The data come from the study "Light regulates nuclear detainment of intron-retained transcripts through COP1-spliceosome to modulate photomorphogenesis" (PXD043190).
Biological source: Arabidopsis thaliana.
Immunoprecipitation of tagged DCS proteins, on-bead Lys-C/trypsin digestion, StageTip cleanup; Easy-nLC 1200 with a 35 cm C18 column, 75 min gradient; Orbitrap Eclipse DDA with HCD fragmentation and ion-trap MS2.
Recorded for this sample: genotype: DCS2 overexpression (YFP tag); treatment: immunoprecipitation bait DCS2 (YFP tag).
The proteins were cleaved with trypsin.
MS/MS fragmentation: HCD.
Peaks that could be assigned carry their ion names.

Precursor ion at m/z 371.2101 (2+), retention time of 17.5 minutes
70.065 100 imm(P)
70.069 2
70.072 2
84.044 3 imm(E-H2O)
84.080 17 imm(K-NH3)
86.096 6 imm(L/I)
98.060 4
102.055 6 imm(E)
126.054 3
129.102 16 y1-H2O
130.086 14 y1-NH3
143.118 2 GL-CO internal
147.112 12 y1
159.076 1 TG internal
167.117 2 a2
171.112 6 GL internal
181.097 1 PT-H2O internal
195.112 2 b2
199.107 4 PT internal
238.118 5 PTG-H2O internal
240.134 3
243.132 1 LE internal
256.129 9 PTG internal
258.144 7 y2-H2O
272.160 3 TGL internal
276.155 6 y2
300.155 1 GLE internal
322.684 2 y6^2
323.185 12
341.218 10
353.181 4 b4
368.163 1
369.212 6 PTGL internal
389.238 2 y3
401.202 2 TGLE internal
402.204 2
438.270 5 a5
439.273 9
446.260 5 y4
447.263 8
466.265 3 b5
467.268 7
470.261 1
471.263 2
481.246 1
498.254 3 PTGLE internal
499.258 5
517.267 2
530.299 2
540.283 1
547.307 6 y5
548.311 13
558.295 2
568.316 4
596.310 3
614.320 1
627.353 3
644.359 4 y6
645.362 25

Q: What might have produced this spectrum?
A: PPTGLEK
Match confidence: 99%

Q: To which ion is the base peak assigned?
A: The peak at m/z 70.065 comes from imm(P), that is, the immonium ion of proline.

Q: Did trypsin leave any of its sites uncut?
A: It has none.

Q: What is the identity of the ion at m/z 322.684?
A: The peak at m/z 322.684 is y6^2: the last 6 residues (PTGLEK), charge 2+.

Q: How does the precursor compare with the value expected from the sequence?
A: theoretical_mz=371.2107; error=-1.6 ppm.